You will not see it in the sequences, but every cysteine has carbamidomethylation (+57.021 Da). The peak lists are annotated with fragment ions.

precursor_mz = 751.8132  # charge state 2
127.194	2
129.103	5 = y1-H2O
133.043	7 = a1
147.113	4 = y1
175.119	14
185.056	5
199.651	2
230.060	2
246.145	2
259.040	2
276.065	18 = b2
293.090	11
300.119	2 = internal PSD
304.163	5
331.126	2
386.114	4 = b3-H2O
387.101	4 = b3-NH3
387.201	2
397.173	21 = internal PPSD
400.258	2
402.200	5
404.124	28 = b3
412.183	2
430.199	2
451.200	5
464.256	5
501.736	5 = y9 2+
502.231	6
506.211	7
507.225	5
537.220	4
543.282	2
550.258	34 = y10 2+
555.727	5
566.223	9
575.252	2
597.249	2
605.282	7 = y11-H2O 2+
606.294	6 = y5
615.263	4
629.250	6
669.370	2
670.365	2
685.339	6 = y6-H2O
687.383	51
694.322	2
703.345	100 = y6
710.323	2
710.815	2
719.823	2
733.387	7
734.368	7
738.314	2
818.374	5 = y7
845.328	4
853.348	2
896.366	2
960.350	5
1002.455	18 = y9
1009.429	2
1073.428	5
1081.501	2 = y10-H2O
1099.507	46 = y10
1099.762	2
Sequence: CDQPPSDPPTCTK
Match probability: 0.99
Chemical formula: C60H95N17O24S2; Calculated mass: 1501.6177 Da; Intensity explained: 59%; Neutral mass: 1501.612 Da; Stretches of unproven order: C1-D2, P5-S6, P9-T12

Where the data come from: The protease used was trypsin. Fragmentation by HCD.